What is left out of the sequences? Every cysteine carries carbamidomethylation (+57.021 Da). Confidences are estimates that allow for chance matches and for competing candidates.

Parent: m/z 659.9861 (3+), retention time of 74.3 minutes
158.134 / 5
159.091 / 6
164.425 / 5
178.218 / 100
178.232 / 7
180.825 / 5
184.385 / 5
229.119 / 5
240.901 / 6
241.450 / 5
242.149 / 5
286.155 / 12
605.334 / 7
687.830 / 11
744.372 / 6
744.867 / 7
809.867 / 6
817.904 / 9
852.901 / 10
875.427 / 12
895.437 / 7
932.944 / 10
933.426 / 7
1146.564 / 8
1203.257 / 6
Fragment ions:
m/z 895.437: y5
m/z 1146.564: y7 +NH
m/z 687.830: y9^2 +DL
m/z 744.372: y10^2 +L
m/z 817.904: y11^2 +F
m/z 875.427: y12^2 +D
m/z 932.944: y13^2 +D
m/z 229.119: b2 +LD
m/z 744.867: b11^2
m/z 286.155: y2-H2O
m/z 159.091: immonium W
Candidate peptides:
- LDDFLDLNHK(+114.04)YWER (near certain)
Modifications: a diglycine remnant of ubiquitin on K10
Elemental formula: C90H128N24O27
Theoretical neutral mass: 1976.9381 Da
Mass error: -0.8 ppm
Intensity explained: 35%
Bond coverage: 8 of 13
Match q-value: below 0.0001
Protein: Ubiquitin-like domain-containing CTD phosphatase 1 (UBLCP1, Q8WVY7)

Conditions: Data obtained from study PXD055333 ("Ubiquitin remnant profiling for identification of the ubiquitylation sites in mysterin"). Taxonomy: Homo sapiens. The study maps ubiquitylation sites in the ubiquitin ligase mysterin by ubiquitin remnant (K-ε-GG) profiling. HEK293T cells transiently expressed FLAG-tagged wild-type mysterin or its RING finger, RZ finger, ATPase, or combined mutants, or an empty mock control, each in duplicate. The sample: strain: HEK293T; material: cells; genotype: mysterin ATPase mutant (K2426A/K2775A) overexpression; extract: K-ε-GG ubiquitin remnant peptide enrichment. The peptides result from digestion with trypsin. Instrument = Orbitrap Fusion Lumos; fragmentation = HCD.